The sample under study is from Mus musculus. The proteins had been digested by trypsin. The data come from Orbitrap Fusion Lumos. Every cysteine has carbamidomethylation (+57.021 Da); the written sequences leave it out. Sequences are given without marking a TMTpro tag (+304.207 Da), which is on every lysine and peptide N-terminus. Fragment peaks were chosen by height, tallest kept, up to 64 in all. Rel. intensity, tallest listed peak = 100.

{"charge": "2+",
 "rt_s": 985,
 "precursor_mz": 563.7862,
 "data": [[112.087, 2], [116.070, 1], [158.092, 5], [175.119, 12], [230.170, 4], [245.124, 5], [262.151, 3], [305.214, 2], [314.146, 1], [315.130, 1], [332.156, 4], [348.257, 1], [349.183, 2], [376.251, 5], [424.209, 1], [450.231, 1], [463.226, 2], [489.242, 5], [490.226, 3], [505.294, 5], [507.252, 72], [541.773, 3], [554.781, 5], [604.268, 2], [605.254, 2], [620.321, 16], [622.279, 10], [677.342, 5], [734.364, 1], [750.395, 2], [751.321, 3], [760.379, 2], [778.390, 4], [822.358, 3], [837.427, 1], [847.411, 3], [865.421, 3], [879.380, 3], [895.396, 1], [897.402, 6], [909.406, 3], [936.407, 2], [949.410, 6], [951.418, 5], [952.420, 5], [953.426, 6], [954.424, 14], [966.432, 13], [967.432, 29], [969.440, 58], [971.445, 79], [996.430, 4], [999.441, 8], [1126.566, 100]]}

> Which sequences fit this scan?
{"AEN[+0.9840]GTSSR": 0.99}

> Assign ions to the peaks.
112.087,imm R-NH3
158.092,y1-NH3
175.119,y1
245.124,y2-NH3
262.151,y2
305.214,cleaved tag
332.156,y3-NH3
348.257,a1
349.183,y3
376.251,b1
450.231,y4
489.242,y5-H2O
490.226,y5-NH3
505.294,b2
507.252,y5
554.781,parent-H2O++
604.268,y6-H2O
605.254,y6-NH3
620.321,b3
622.279,y6
677.342,b4
750.395,a5
751.321,y7
760.379,b5-H2O
778.390,b5
837.427,a6
847.411,b6-H2O
865.421,b6
1126.566,parent

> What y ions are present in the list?
y1, y2, y3, y4, y5, y6 and y7.

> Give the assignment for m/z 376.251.
mz=376.251; ion=b1; description=the first residue (A), charge 1+

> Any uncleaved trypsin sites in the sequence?
No missed sites.